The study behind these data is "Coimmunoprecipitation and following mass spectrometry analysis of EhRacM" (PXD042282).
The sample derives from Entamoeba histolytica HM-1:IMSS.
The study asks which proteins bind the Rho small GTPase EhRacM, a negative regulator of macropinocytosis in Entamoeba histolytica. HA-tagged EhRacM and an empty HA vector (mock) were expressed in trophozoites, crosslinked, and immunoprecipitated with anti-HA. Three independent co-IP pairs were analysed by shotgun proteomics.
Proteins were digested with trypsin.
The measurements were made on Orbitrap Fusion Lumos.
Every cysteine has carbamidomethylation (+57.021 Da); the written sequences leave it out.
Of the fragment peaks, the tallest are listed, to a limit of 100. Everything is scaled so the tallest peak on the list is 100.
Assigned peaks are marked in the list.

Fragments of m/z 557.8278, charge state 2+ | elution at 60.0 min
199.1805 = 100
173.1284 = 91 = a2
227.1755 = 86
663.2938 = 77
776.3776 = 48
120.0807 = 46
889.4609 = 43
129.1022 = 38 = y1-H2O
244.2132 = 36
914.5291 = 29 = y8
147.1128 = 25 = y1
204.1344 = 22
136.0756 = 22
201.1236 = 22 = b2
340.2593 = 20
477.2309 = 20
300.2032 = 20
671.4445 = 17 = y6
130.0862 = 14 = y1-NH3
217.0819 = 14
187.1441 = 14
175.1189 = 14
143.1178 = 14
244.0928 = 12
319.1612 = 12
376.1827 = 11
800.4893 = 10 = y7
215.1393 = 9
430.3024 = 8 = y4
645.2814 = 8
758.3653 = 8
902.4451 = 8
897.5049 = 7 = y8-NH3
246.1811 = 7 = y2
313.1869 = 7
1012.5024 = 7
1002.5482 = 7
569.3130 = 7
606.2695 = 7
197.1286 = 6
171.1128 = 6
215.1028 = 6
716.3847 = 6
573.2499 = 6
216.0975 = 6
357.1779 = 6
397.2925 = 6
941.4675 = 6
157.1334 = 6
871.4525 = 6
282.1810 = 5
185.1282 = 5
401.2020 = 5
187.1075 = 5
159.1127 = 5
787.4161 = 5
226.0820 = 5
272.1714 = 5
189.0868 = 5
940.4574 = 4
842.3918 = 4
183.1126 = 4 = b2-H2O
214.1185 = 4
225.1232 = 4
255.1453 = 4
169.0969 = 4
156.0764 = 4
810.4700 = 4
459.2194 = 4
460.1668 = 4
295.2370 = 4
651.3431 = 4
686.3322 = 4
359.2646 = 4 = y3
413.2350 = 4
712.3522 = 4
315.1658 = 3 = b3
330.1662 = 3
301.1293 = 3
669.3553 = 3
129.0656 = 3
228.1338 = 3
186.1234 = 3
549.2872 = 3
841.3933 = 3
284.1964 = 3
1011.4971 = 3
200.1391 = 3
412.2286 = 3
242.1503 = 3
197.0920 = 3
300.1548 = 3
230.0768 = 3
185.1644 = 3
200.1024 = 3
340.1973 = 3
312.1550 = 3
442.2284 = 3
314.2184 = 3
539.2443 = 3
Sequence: SLNEIQAIVK
Estimated confidence: 0.99
Modified residues: none | Precursor error: +1.5 ppm | Intensity explained: 23% | Backbone bonds with an ion: 7 of 9 | Precursor neutral mass: 1113.641 Da | Order taken from the database: S1-L2, I5-Q6